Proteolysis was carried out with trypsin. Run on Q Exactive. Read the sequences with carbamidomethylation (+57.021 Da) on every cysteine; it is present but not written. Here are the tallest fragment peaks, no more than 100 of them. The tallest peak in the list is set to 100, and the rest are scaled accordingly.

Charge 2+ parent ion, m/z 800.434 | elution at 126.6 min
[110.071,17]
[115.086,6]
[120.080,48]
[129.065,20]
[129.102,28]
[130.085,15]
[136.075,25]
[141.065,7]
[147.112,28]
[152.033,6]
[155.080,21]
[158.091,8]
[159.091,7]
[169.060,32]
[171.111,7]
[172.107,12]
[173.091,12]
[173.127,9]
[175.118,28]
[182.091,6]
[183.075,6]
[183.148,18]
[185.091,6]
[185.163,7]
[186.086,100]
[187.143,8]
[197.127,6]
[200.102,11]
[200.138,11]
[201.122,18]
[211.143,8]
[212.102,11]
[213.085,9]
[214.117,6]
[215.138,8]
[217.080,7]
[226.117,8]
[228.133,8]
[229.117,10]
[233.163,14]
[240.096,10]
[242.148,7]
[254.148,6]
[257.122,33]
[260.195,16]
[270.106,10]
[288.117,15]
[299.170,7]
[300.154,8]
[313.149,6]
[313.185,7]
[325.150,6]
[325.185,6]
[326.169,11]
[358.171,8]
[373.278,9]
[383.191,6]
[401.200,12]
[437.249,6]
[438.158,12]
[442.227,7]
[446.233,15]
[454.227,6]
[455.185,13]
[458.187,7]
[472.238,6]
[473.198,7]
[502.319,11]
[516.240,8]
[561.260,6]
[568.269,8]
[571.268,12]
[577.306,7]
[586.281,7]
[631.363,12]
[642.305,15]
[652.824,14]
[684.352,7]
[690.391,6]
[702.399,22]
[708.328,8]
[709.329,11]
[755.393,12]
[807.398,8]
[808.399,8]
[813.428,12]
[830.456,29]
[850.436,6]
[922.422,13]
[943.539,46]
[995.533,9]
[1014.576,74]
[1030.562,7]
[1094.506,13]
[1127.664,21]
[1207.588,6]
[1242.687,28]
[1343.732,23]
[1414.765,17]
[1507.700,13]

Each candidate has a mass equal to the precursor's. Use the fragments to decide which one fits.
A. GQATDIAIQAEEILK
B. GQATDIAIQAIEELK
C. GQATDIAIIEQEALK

Best fit: A
b and y ion matches: 18 for A, 16 for B and 14 for C.

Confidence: very strong, 99%
Interpreted peaks:
147.11: y1
260.20: y2
373.28: y3
502.32: y4
631.36: y5
702.40: y6
830.46: y7
943.54: y8
1014.58: y9
1127.66: y10
1242.69: y11
1343.73: y12
1414.77: y13
186.09: b2
257.12: b3
358.17: b4
473.20: b5
586.28: b6
129.10: y1-H2O
130.09: y1-NH3
813.43: y7-NH3
169.06: b2-NH3
240.10: b3-NH3
455.19: b5-H2O
568.27: b6-H2O
158.09: a2
155.08: int AT-H2O
173.09: int AT
201.12: int DI-CO
217.08: int TD
229.12: int DI
242.15: int IQ
270.11: int ATD-H2O
288.12: int ATD
300.15: int DIA
313.19: int AIQ
401.20: int ATDI
442.23: int IQAE
458.19: int QAEE
Apparently also in the isolation window: QAPQTIHLPTGDTLDVFDAAER [z=3] - y1 175.12, b2 200.10, y4 446.23, y5 561.26, y6 708.33, y7 807.40, y8 922.42